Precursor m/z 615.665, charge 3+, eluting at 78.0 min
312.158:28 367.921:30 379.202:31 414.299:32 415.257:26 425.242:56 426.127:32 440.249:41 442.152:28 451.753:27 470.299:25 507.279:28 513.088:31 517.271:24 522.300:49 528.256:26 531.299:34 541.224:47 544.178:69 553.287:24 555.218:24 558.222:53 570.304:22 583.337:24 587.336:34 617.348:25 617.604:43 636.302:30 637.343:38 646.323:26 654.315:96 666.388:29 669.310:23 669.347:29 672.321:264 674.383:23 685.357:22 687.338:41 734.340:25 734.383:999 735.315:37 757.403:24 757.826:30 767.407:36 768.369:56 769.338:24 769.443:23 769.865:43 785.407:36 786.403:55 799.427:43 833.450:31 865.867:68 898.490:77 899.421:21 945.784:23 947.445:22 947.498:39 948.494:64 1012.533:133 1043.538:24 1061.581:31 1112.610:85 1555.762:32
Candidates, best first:
#1 VDQSELILNVPDFVTR (probable, 90%)
PTMs: none
Molecular formula: C82H133N21O27
Intensity explained: 51%
Backbone bonds with an ion: 6 of 15
Source protein: Putative porin (SAMN05444388_11364, A0A1M5UA42)
Protein positions: 536-551
Protein's organism: Flavobacterium johnsoniae
Neutral mass: 1843.973 Da
Labelled peaks:
- int(VPD), 312.158
- y4, 522.300
- b5-H2O, 541.224
- y10++, 587.336
- b6-H2O, 654.315
- b6, 672.321
- y6, 734.383
- b7, 785.407
- y7, 833.450
- b8, 898.490
- y8, 947.498
- b9, 1012.533

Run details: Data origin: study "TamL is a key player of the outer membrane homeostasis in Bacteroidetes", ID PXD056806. The biological material was derived from Flavobacterium johnsoniae. Sample details: medium: CYE medium. The peptides result from digestion with trypsin. Measurements were performed with timsTOF Pro as the instrument.